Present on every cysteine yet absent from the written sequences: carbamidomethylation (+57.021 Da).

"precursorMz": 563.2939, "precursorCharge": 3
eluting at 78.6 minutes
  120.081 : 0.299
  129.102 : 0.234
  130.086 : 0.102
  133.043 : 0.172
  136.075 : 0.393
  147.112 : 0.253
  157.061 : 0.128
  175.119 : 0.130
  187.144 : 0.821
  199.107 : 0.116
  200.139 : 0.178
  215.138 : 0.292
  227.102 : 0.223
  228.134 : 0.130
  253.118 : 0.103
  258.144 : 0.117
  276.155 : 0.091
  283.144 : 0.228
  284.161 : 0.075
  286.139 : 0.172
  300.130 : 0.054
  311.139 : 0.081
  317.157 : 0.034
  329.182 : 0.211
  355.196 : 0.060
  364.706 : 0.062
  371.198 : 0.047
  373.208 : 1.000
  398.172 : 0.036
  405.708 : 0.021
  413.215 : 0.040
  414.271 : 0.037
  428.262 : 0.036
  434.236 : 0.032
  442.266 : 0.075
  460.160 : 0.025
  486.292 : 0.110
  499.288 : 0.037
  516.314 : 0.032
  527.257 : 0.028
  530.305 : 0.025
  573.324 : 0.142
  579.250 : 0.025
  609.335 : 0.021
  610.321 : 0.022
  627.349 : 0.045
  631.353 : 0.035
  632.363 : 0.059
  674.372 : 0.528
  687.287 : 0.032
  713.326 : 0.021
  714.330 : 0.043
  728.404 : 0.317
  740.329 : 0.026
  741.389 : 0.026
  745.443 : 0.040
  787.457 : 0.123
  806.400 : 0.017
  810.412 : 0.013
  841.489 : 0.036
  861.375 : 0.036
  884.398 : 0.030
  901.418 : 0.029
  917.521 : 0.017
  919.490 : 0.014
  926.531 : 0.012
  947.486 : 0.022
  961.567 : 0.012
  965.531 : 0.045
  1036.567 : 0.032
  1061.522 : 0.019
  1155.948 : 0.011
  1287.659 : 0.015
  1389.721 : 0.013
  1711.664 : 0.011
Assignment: TLNLGQNCITSLPEK - 0.99
Modifications: only the fixed ones
Formula: C71H122N20O25S
Monoisotopic mass: 1686.8611 Da
Precursor mass error: -0.7 ppm
Explained intensity: 65%
Bonds covered: 13 of 14
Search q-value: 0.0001
Taxon: Homo sapiens
Observed mass: 1686.860 Da
Stretches of unproven order: T1-L2
Assignments:
  129.102 y1-H2O
  130.086 y1-NH3
  133.043 imm C(cam)
  147.112 y1
  187.144 a2
  199.107 PE-CO internal
  200.139 LN-CO internal
  215.138 b2
  227.102 PE internal
  228.134 LN internal
  258.144 y2-H2O
  276.155 y2
  300.130 GQN internal
  329.182 b3
  355.196 y3-H2O
  373.208 y3
  413.215 NLGQ internal
  414.271 a4
  442.266 b4
  460.160 GQNC internal
  486.292 y4
  499.288 b5
  573.324 y5
  609.335 b6-H2O
  610.321 b6-NH3
  627.349 b6
  674.372 y6
  741.389 b7
  787.457 y7
  884.398 b8-NH3
  901.418 b8
  947.486 y8
  1061.522 y9
Probable co-eluting peptide: DGLLPTGLGQR/2 at m/z 563.81, with y1 175.119, b3 286.139, y5 530.305, y6 631.353, y7 728.404, y8 841.489

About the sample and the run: Organisms in this study: Homo sapiens and Mus musculus. Protease used: trypsin. For these measurements the instrument was Orbitrap Exploris 480.